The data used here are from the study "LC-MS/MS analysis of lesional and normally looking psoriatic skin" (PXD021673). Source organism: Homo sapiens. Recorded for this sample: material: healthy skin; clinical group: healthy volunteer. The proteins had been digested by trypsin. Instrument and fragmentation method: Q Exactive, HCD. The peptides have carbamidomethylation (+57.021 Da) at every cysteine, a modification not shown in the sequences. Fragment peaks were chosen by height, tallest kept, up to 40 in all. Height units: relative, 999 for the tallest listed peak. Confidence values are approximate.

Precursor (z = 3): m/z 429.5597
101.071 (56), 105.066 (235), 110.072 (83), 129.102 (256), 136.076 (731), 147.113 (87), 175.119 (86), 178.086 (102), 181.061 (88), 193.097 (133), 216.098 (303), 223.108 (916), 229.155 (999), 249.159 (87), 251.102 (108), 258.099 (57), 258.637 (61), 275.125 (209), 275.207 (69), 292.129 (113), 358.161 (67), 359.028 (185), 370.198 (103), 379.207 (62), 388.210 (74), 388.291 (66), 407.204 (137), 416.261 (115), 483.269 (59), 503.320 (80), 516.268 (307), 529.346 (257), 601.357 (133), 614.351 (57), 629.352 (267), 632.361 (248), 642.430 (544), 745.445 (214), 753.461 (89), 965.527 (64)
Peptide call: SYAGYIEDLKK
Match confidence: almost certain, 99%
Molecular formula: C59H91N13O19
Share of listed intensity explained: 40%
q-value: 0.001
Protein match: Sodium/potassium-transporting ATPase subunit beta-3 (ATP1B3, P54709)
Protein's organism: Homo sapiens
Observed mass: 1285.657 Da
Peptide ends: one end was not made by the enzyme
Order taken from the database: S1-Y2, G4-Y5
What each peak is: {"147.113": "y1", "275.207": "y2", "388.291": "y3", "503.320": "y4", "632.361": "y5", "745.445": "y6", "965.527": "y8", "483.269": "y8^2", "251.102": "b2", "129.102": "y1-H2O", "614.351": "y5-H2O", "223.108": "a2", "292.129": "int. YAG", "358.161": "int. IED", "136.076": "imm. Y"}